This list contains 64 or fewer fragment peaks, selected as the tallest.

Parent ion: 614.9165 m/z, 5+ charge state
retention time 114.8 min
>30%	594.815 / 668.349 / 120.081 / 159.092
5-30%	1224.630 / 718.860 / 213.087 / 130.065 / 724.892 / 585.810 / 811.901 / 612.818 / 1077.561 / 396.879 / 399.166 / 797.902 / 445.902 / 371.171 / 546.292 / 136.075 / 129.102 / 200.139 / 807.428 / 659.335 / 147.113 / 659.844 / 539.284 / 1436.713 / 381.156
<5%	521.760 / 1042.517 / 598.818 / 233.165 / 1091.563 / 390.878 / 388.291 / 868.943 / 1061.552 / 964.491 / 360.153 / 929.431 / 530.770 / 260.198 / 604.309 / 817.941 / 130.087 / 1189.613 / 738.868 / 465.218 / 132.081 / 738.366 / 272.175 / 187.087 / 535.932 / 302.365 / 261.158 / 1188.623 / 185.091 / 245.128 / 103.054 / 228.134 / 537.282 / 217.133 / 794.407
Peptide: YPGIKFEELFPDWIFPSESERDKIK
Confidence: 90%
Mods: none
Precursor error: -0.9 ppm
Explained intensity: 79%
Bond coverage: 10 of 24
Protein: Mitogen-activated protein kinase 9 (MAPK9, P45984)
Species: Homo sapiens
Precursor neutral mass: 3069.546 Da
Peak identities: 147.113 (y1); 260.198 (y2); 388.291 (y3); 1091.563 (y9); 546.292 (y9²⁺); 1188.623 (y10); 594.815 (y10²⁺); 396.879 (y10³⁺); 668.349 (y11²⁺); 445.902 (y11³⁺); 724.892 (y12²⁺); 1077.561 (b9); 539.284 (b9²⁺); 1224.630 (b10); 612.818 (b10²⁺); 1436.713 (b12); 718.860 (b12²⁺); 811.901 (b13²⁺); 129.102 (y1-H2O); 130.087 (y1-NH3); 537.282 (y9-H2O²⁺); 585.810 (y10-H2O²⁺); 530.770 (b9-NH3²⁺); 604.309 (b10-NH3²⁺); 185.091 (internal PS); 213.087 (internal PD); 217.133 (internal FP-CO); 233.165 (internal LF-CO); 245.128 (internal FP); 261.158 (internal LF); 360.153 (internal FPD); 399.166 (internal PDW); 120.081 (imm F); 136.075 (imm Y); 159.092 (imm W)

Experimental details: Sampled organism(s): Homo sapiens. Recorded for this sample: material: cultured breast cancer cells; fraction: 01. The enzyme used for digestion was trypsin. Fragmentation was carried out by HCD.